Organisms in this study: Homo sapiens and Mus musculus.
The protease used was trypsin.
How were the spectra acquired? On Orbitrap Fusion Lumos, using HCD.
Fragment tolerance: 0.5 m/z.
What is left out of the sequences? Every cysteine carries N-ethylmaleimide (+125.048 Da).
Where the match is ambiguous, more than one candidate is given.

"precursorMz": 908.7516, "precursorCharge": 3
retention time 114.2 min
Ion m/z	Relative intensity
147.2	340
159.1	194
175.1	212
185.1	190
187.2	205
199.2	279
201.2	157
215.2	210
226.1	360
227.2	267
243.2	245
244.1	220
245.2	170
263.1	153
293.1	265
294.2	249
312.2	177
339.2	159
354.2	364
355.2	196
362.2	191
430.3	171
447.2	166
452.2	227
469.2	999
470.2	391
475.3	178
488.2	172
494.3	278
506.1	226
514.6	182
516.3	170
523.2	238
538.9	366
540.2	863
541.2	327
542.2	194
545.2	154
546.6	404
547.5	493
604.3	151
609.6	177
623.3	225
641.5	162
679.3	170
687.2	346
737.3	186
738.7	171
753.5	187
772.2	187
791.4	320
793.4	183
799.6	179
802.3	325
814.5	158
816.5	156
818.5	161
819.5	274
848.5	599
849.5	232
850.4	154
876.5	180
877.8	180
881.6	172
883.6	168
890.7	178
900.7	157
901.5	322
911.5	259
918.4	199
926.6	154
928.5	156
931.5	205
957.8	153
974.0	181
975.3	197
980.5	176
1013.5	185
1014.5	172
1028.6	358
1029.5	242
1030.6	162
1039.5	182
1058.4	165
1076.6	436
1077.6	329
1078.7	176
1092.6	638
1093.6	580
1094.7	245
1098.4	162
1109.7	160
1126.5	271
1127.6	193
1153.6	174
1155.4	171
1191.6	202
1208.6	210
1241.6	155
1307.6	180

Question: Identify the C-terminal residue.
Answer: Residue: lysine (K).

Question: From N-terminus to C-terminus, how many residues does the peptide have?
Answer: Residues: 25.

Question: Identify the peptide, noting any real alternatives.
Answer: [Gln->pyro-Glu]-QNQDAFDVIITDSSDPM[Oxidation]GPAESLFK
Posterior probability: 99%

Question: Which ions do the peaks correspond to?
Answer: 147.2 [y1]; 226.1 [b2]; 294.2 [y2]; 312.2 [y5²⁺]; 354.2 [b3]; 452.2 [b4-NH3]; 469.2 [b4]; 470.2 [b4 isotope]; 494.3 [y4]; 523.2 [b5-NH3]; 540.2 [b5]; 541.2 [b5 isotope]; 604.3 [y11²⁺]; 623.3 [y5]; 687.2 [b6]; 791.4 [y7]; 799.6 [y15²⁺]; 802.3 [b7]; 848.5 [y8]; 849.5 [y8 isotope]; 901.5 [b8]; 1092.6 [y10]

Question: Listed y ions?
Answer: y1, y2, y4, y5, y7, y8, y10, y11 and y15.